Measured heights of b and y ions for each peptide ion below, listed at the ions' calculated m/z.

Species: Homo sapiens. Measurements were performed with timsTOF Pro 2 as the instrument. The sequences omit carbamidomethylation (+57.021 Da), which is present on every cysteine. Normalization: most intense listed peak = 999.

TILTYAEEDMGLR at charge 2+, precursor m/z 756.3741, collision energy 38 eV
215.139 961 b2+
429.271 207 b4+
476.265 207 y4+
720.334 509 y6+
849.377 189 y7+
920.414 415 y8+
1036.483 434 b9+
1083.478 716 y9+
1167.524 547 b10+
1184.525 396 y10+
1297.609 999 y11+
1337.629 622 b12+

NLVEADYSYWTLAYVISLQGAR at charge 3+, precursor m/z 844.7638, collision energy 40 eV
228.134 135 b2+
431.236 162 y4+
456.245 567 b4+
544.320 716 y5+
631.352 999 y6+
744.436 135 y7+
805.373 149 b7+
843.505 635 y8+
1006.568 149 y9+
1190.689 270 y11+
1689.780 149 b14+

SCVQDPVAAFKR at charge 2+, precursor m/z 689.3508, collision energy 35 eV
248.070 999 b2+
347.138 649 b3+
450.282 500 y3+
521.319 433 y4+
590.224 333 b5+
592.357 466 y5+
788.478 566 y7+
903.505 616 y8+
1031.563 516 y9+

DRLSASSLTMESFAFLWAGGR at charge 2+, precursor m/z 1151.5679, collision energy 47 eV
546.278 323 y5+
806.431 999 y7+
877.468 646 y8+
1191.567 705 b11+
1496.705 646 b14+

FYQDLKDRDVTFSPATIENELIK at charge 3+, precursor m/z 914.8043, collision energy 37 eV
373.281 143 y3+
564.319 357 y10++
591.283 345 b9++
607.835 833 y11++
616.366 476 y5+
640.817 404 b10++
667.309 238 b5+
691.341 119 b11++
745.409 773 y6+
764.875 262 b12++
781.427 583 y14++
795.404 333 b6+
808.391 654 b13++
858.493 749 y7+
892.436 357 b15++
910.430 119 b7+
916.991 166 y16++
959.541 262 y8+
974.505 321 y17++
999.502 297 b17++
1030.578 297 y9+
1095.094 119 y19++
1127.631 678 y10+
1152.608 999 y20++
1185.566 523 b20++
1214.663 559 y11+
1216.637 761 y21++
1242.108 392 b21++
1298.650 119 b22++
1462.779 274 y13+
1615.775 131 b13+

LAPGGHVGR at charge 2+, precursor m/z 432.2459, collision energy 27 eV
331.209 201 y3+
468.268 150 y4+
525.289 290 y5+
533.283 31 b6+
582.311 999 y6+
679.363 568 y7+
750.401 99 y8+

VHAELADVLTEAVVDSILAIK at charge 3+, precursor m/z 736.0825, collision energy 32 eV
525.285 999 b10++
625.325 444 b12++
644.434 293 y6+
759.461 252 y7+
835.431 111 b8+
858.529 202 y8+
1028.635 272 y10+

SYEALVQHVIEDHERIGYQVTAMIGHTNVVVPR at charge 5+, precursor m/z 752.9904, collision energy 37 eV
251.103 999 b2+
272.172 342 y2+
285.192 192 y5++
380.145 438 b3+
451.182 342 b4+
470.309 164 y4+
489.778 329 y9++
663.335 575 b6+
683.420 150 y6+
784.468 150 y7+
921.526 561 y8+
1134.556 137 b19++

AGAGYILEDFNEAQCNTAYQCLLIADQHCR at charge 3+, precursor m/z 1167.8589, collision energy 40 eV
420.188 172 b5+
533.272 999 b6+
646.356 775 b7+
775.398 379 b8+
786.331 689 y6+
899.415 775 y7+
1233.041 947 y20++
1428.610 190 y23++
1485.152 396 y24++

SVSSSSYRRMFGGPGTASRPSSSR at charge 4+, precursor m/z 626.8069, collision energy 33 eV
267.138 659 y5++
436.215 114 y4+
503.257 125 y10++
533.268 999 y5+
551.784 409 y11++
580.294 114 y12++
608.805 568 y13++
644.809 284 b11++
682.339 238 y14++
747.860 307 y15++
778.867 522 b15++
854.400 329 b8+
908.426 227 b18++

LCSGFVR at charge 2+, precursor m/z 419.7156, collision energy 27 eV
175.119 287 y1+
274.187 335 y2+
421.256 215 y3+
478.277 329 y4+
565.309 999 y5+
725.340 610 y6+

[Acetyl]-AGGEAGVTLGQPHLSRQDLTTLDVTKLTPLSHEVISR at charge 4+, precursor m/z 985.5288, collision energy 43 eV
357.140 197 b4+
428.178 923 b5+
485.199 636 b6+
519.291 575 y9++
584.267 893 b7+
603.346 333 y5+
740.928 151 y13++
827.437 666 y7+
1005.565 999 y18++
1037.574 318 y9+
1119.621 590 y20++
1138.621 500 y10+

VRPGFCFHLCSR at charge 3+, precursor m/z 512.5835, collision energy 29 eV
262.151 166 y2+
336.666 255 y5++
410.200 319 y6++
410.251 106 b4+
422.182 344 y3+
432.713 315 b7++
490.215 89 y7++
501.242 111 b8++
535.266 999 y4+
557.319 247 b5+
563.750 374 y8++
637.800 213 b10++
640.787 272 y10++
672.325 676 y5+
717.350 276 b6+
819.393 47 y6+
864.419 47 b7+

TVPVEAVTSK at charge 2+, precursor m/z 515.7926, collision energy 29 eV
234.145 220 y2+
335.193 315 y3+
434.261 425 y4+
505.298 370 y5+
597.324 197 b6+
634.341 999 y6+
733.409 425 y7+
830.462 551 y8+